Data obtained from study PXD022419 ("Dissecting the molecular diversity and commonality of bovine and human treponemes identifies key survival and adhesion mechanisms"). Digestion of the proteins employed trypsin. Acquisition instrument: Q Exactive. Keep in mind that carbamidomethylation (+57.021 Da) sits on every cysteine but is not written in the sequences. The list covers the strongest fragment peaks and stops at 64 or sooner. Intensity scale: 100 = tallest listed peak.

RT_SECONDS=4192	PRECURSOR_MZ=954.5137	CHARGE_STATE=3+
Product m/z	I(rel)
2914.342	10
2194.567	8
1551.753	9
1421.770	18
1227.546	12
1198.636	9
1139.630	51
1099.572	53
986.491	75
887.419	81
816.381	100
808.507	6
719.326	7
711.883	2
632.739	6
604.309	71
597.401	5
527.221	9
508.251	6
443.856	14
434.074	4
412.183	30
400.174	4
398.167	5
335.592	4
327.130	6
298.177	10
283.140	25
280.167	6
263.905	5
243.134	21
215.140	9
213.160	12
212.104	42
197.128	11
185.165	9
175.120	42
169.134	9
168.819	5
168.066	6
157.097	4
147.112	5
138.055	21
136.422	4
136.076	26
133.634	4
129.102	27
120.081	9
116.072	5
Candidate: ELIKIENLADPNAELVIVAPDSGAVDR
Probability correct: 0.90
Modifications: none | Molecular formula: C125H209N33O43 | Intensity explained: 73% | Backbone bonds with an ion: 12 of 26 | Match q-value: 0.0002
Annotated peaks: 816.381 y8 | 887.419 y9 | 986.491 y10 | 604.309 y6 | 1099.572 y11 | 1139.630 b10 | 175.120 y1 | 212.104 int(PN) | 412.183 int(PNAE) | 283.140 int(PNA) | 243.134 b2 | 1421.770 b13 | 213.160 int(LV) | 1198.636 y12 | 185.165 int(LV-CO) | 215.140 a2 | 719.326 y7 | 327.130 int(DPN) | 398.167 int(ADPN) | 597.401 b5 | 711.883 y14-H2O++